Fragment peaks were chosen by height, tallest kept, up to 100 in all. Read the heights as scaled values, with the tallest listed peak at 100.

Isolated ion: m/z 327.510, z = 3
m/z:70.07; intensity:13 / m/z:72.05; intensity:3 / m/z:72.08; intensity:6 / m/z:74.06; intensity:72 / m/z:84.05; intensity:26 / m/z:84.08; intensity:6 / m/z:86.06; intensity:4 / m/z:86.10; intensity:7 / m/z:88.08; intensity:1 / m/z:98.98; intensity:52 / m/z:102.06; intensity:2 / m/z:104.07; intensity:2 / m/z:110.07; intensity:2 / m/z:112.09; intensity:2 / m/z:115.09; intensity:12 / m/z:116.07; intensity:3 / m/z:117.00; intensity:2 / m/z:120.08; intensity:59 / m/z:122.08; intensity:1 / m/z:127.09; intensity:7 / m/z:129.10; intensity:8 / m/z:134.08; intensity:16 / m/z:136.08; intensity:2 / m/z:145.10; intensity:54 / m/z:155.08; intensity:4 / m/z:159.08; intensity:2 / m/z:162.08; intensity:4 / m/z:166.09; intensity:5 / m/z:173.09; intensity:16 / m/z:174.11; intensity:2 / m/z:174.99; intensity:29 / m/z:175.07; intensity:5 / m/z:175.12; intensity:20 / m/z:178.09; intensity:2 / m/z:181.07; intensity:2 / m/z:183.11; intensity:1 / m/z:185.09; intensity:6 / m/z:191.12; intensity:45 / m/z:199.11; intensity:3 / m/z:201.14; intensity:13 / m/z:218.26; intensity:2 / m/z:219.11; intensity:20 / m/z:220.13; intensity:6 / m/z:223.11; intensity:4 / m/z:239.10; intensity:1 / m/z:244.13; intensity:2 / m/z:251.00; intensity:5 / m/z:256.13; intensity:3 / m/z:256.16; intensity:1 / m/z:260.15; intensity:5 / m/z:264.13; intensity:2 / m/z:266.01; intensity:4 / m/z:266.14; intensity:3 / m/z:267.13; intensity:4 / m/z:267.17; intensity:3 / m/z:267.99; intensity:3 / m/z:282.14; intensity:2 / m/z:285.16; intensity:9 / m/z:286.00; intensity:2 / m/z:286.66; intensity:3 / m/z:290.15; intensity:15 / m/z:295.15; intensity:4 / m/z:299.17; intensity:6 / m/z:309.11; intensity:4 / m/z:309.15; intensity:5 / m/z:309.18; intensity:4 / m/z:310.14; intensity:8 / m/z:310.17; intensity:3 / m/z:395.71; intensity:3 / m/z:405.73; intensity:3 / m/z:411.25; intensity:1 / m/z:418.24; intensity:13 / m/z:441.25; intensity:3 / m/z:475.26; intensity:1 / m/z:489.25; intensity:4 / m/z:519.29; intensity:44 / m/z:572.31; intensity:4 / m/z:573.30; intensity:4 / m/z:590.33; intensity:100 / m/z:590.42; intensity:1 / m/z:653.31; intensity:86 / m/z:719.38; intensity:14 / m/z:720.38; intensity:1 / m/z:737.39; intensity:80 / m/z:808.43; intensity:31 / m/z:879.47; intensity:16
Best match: TAAFATKDR
Estimated confidence: confident, 99%
Lower-ranked matches: nothing close
Modifications: none
Formula: C42H69N13O14
Calculated mass: 979.5087 Da
Explained intensity: 59%
Backbone bonds with an ion: 8 of 8
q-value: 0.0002
Protein match: Vascular endothelial zinc finger 1 (VEZF1, Q14119)
Protein positions: 267-275
Species: Homo sapiens
Observed mass: 979.508 Da
Order taken from the database: none
Interpreted peaks: a1 (74.06) | imm K-NH3 (84.08) | imm R-NH3 (112.09) | imm F (120.08) | a2 (145.10) | b2-H2O (155.08) | b2 (173.09) | y1 (175.12) | internal-AF-CO (191.12) | internal-AF (219.11) | b3 (244.13) | y4^2 (260.15) | y5-H2O^2 (286.66) | y2 (290.15) | y7-H2O^2 (395.71) | y3 (418.24) | y4 (519.29) | y5-H2O (572.31) | y5-NH3 (573.30) | y5 (590.33) | y6-H2O (719.38) | y6-NH3 (720.38) | y6 (737.39) | y7 (808.43) | y8 (879.47)

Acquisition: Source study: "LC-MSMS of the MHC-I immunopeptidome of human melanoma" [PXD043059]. Taxonomy: Homo sapiens. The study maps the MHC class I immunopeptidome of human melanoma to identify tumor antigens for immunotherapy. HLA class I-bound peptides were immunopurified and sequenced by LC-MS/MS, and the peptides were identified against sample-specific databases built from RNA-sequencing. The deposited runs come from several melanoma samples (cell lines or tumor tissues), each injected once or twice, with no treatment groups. The sample: extract: MHC class I immunoprecipitated peptides. The analysis was done without digesting the sample with a protease. Source instrument: orbitrap.